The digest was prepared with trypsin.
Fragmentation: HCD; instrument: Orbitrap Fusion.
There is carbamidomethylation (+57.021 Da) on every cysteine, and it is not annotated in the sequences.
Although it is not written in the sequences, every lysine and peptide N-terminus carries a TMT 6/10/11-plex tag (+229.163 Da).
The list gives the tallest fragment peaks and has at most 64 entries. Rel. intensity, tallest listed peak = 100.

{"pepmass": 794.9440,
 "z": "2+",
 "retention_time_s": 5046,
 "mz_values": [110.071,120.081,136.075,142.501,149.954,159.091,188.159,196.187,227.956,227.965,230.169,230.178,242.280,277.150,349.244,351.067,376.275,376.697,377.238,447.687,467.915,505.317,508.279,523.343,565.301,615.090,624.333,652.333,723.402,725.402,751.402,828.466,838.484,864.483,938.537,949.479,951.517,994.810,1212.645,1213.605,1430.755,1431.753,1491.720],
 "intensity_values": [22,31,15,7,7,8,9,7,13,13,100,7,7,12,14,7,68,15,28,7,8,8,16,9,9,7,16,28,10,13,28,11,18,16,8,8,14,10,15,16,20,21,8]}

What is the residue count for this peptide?
The peptide is 10 residues long.

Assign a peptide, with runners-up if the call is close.
FMGSVLSFDK
Certainty: 99%

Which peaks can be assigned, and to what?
{"immonium F": 120.081, "whole tag": 230.169, "a1": 349.244, "y1": 376.275, "b1": 377.238, "b2": 508.279, "b3": 565.301, "a4": 624.333, "b4": 652.333, "a5": 723.402, "y4": 725.402, "b5": 751.402, "y5": 838.484, "b6": 864.483, "b7": 951.517, "y9": 1212.645, "b9": 1213.605}

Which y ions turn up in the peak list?
y1, y4, y5 and y9.

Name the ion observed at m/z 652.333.
m/z 652.333 is identified as b4, representing the first 4 residues (FMGS), charge 1+.